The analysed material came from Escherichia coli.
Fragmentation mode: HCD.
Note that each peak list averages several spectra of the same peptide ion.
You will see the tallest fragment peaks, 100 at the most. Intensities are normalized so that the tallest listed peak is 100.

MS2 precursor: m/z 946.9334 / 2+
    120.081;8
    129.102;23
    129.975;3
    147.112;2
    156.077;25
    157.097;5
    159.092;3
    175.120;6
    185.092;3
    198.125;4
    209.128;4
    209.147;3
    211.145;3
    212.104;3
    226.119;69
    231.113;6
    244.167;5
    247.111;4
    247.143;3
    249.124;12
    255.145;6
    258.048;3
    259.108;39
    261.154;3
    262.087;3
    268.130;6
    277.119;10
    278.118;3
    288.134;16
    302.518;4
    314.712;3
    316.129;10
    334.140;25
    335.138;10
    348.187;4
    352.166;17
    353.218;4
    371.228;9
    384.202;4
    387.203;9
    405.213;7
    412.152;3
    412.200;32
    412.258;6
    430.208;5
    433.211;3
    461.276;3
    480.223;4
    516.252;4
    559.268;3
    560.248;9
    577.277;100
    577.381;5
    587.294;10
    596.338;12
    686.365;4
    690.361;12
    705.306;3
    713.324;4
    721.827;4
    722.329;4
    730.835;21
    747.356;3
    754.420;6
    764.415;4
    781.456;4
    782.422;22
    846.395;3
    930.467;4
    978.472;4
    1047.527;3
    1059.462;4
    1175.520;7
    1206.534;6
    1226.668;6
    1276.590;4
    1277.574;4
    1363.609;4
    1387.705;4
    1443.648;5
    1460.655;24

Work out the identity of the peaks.
259.108 b(2)-H2O, 334.140 b(3), 156.077 y(1), 1460.655 y(14), 730.835 y(14)++, 249.124 a(2), 316.129 b(3)-H2O, 277.119 b(2), 335.138 b(3) 13C, 587.294 y(5), 120.081 imm. F, 1175.520 y(11), 405.213 a(4), 255.145 y(2), 1443.648 y(14)-NH3, 1276.590 y(12), 722.329 y(14)-NH3++, 516.252 y(4), 721.827 y(14)-H2O++, 1363.609 y(13), 384.202 y(3)-H2O, 686.365 y(6), 1277.574 y(12) 13C, 846.395 y(7), 278.118 b(2) 13C, 433.211 b(4)

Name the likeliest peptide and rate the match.
1. EFGVPSTGGNTC(cam)VANFVH	99%

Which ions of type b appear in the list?
b2, b3 and b4.

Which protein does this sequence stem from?
Uncharacterized oxidoreductase YdhV (ydhV, P76192), residues 325 to 342.